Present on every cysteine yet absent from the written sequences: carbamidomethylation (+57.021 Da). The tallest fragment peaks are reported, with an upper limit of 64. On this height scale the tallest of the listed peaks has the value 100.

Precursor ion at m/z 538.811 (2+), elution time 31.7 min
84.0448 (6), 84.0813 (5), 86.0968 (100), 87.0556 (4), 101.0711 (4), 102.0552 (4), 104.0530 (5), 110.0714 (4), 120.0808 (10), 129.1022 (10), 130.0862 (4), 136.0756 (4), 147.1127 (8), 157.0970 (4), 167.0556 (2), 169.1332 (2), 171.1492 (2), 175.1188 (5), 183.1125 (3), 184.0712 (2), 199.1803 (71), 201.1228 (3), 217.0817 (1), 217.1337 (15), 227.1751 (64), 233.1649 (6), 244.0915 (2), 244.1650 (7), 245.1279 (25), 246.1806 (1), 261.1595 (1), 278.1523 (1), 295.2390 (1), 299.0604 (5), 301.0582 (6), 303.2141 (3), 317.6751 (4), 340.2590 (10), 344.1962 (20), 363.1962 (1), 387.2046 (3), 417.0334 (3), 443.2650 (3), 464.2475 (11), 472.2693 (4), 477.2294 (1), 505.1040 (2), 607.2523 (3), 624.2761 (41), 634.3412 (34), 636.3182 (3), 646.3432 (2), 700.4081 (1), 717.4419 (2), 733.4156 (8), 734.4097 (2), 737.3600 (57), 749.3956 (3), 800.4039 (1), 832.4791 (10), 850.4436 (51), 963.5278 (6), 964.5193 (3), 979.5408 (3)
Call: LLILCTTSR, 0.99
Modifications: only the fixed ones
Explained intensity: 61%
Protein match: Vesicle-fusing ATPase (NEZAVI_LOCUS5913, A0A9P0MH30)
Organism: Nezara viridula
Precursor neutral mass: 1075.607 Da
Residues the ladder does not order: T7-S8
Peaks accounted for: y1 (175.1188) | y3 (363.1962) | y4 (464.2475) | y5 (624.2761) | y6 (737.3600) | y7 (850.4436) | y8 (963.5278) | b2 (227.1751) | b3 (340.2590) | y5-NH3 (607.2523) | a2 (199.1803) | int(ILC) (387.2046) | imm. L/I (86.0968)

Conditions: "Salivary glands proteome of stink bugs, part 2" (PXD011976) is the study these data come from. The analysed material came from Nezara viridula. The sample: material: salivary glands; sex and stage: mature female; extract: soluble protein extract, trypsin digest. Digestion enzyme: trypsin. Spectra were acquired on Q Exactive Plus.